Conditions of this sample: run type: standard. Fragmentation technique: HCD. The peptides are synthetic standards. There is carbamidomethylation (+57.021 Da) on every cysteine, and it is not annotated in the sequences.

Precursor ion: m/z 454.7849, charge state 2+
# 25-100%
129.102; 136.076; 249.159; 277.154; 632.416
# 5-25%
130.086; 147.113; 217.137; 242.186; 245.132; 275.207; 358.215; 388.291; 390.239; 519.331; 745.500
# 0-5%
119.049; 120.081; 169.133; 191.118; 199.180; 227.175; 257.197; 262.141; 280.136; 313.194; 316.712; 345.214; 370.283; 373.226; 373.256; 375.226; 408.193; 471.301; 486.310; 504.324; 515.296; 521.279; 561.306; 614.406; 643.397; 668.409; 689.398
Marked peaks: 129.10 [y1-H2O] | 130.09 [y1-NH3] | 136.08 [immonium Y] | 147.11 [y1] | 199.18 [int. LL-CO] | 217.14 [int. LM-CO] | 227.18 [int. LL] | 242.19 [int. LK] | 245.13 [int. LM] | 249.16 [a2] | 257.20 [y2-H2O] | 275.21 [y2] | 277.15 [b2] | 316.71 [y5^2+] | 358.22 [int. LLM] | 370.28 [y3-H2O] | 373.23 [int. MLK] | 373.26 [y6^2+] | 388.29 [y3] | 390.24 [b3] | 471.30 [int. LLML] | 486.31 [int. LMLK] | 519.33 [y4] | 521.28 [b4] | 632.42 [y5] | 745.50 [y6]
Candidate sequences:
  YLLMLKK: 99%
Mass error: -1.4 ppm; Matched intensity: 95%; Backbone bonds with an ion: 6 of 6; Stretches of unproven order: none